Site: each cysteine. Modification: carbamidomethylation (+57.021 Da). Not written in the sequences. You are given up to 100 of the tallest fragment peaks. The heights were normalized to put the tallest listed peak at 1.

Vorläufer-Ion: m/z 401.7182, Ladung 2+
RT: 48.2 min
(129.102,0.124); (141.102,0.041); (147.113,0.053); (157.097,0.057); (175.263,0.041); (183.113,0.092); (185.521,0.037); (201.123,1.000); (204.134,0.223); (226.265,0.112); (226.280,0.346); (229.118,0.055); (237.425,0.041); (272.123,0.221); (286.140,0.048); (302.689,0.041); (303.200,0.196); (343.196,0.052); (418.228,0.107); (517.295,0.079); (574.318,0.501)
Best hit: DLGVDVGK
Posterior probability: 99%
Mods: none; Molecular formula: C34H59N9O13; Theoretical neutral mass: 801.4232 Da; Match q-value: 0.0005; Precursor neutral mass: 801.422 Da
Peak annotations: [(129.102, "y1-H2O"), (147.113, "y1"), (157.097, "int. GV"), (201.123, "a2"), (204.134, "y2"), (229.118, "b2"), (272.123, "int. GVD"), (286.140, "b3"), (303.200, "y3"), (418.228, "y4"), (517.295, "y5"), (574.318, "y6")]

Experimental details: Organisms in this study: Synechocystis sp. PCC 6803 and Chlamydomonas reinhardtii. The sample was digested using trypsin. Note that fragmentation was by HCD.